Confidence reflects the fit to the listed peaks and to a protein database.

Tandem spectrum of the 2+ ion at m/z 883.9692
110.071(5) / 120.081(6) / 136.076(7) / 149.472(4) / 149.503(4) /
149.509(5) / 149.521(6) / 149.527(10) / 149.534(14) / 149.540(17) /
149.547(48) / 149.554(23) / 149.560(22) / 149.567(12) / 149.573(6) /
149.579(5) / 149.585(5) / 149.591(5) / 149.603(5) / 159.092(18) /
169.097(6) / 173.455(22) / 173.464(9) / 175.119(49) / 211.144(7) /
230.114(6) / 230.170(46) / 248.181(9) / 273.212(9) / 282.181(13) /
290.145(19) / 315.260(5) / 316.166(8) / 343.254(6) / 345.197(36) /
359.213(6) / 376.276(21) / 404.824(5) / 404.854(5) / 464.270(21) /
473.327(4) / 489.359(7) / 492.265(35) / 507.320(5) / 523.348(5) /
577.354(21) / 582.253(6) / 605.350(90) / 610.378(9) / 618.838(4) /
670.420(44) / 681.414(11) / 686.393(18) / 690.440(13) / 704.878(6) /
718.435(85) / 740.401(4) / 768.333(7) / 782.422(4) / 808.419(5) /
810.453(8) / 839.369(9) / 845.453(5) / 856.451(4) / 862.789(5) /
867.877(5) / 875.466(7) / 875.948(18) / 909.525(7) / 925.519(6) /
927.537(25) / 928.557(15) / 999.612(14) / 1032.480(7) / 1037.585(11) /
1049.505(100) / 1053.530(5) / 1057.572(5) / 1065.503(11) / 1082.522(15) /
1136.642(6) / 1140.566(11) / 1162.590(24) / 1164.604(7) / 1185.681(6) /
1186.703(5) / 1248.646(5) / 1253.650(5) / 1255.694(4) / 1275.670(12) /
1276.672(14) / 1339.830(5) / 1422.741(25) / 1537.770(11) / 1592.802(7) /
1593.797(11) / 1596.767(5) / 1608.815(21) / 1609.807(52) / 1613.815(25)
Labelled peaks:
120.081: Imm-F
136.076: Imm-Y
159.092: Imm-W
175.119: y1
211.144: IP internal
230.170: whole tag
282.181: PIA internal
290.145: y2
345.197: b1
464.270: a2
492.265: b2
577.354: a3
582.253: y4
605.350: b3
690.440: a4
718.435: b4
768.333: y5
839.369: y6
999.612: b7
1032.480: y8-NH3
1049.505: y8
1162.590: y9
1185.681: b8
1275.670: y10
1276.672: y10 M+1
1422.741: y11
Proposed sequence: (tmt)-DFLIPIAWYEDR
Confidence: very high
Modifications: a TMT 6/10/11-plex tag on the N-terminus | Elemental formula: C82[13C]4H124N17[15N]O22 | Precursor mass error: -0.2 ppm | Backbone bonds with an ion: 9 of 11 | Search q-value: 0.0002 | Neutral mass: 1765.924 Da | Stretches of unproven order: P5-I6, Y9-E10

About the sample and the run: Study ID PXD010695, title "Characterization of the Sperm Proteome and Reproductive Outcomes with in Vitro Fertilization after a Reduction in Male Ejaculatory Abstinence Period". The biological material was derived from Homo sapiens. The sample: material: sperm from semen; clinical group: normal. Digestion was done with trypsin. Instrument used: Orbitrap Fusion. Fragmentation used: HCD.